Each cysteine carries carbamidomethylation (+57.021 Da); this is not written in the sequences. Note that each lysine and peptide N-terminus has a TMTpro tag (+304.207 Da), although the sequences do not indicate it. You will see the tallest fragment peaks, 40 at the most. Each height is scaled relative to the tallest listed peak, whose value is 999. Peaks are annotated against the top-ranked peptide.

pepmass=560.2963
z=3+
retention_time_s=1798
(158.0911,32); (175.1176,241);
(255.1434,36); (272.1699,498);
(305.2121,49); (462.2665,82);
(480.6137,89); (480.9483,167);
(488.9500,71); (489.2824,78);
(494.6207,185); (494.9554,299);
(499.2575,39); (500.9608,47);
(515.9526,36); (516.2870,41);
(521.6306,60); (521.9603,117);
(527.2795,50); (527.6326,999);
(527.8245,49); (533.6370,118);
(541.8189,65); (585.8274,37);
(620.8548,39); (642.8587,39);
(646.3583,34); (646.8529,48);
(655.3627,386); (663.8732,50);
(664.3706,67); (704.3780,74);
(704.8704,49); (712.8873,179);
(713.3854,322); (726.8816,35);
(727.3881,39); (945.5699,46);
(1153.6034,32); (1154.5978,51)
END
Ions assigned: [(175.1176, "y1"), (272.1699, "y2"), (945.5699, "b6"), (541.8189, "b7²⁺"), (620.8548, "b9²⁺"), (158.0911, "y1-NH3"), (255.1434, "y2-NH3"), (499.2575, "y5-H3PO4"), (655.3627, "b10-H3PO4²⁺"), (527.6326, "precursor-H3PO4³⁺"), (305.2121, "intact tag")]
Proposed sequence: RGLLSNHTGS(ph)PR
Probability: 0.90
Lower-ranked matches: none close
Elemental formula: C61[13C]7H117N22[15N]2O23P | Mass error: +2.0 ppm | Share of listed intensity explained: 49% | Bonds covered: 5 of 11 | From protein: Chromatin assembly factor 1 subunit A (CHAF1A, Q13111) | Protein positions: 763-774 | Species: Homo sapiens | Precursor neutral mass: 1677.867 Da | Residues the ladder does not order: R1-N6, T8-G9

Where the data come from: The study's record names Homo sapiens and Bos taurus. Sample conditions: strain: Expi293; material: cell line tryptic peptides; treatment: pooled quench conditions; extract: phosphopeptide enriched (Zr IMAC); pooled channels: Tris, hydroxylamine, methylamine quench. Enzyme: trypsin. The spectra come from Orbitrap Ascend, and fragmentation was by HCD.